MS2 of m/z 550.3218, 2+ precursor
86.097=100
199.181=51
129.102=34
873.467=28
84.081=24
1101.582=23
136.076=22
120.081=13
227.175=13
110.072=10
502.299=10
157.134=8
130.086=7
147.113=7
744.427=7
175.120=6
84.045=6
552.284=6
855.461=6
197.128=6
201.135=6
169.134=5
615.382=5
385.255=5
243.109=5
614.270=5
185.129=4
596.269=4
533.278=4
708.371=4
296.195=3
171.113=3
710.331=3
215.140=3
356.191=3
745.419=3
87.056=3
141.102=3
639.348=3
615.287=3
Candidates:
1) LIEEINQIK (firm)
Theoretical neutral mass: 1098.6285 Da
Mass error: +0.5 ppm
Explained intensity: 67%
Bond coverage: 5 of 8
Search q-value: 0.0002
Measured neutral mass: 1098.629 Da
Residues whose order the peaks leave open: N6-I8
Ion assignments: 147.113 -> y1, 502.299 -> y4, 615.382 -> y5, 744.427 -> y6, 873.467 -> y7, 227.175 -> b2, 129.102 -> y1-H2O, 130.086 -> y1-NH3, 855.461 -> y7-H2O, 199.181 -> a2, 243.109 -> internal NQ, 356.191 -> internal INQ, 84.045 -> immonium E-H2O, 84.081 -> immonium K-NH3, 86.097 -> immonium L/I, 87.056 -> immonium N

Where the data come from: Sampled organism(s): Candida albicans. Recorded for this sample: strain: T0; genotype: wild type; material: cells; medium: YPD; time: exponential phase (OD 1.0-1.5). Proteins were subjected to digestion with trypsin. Spectrometer: Q Exactive.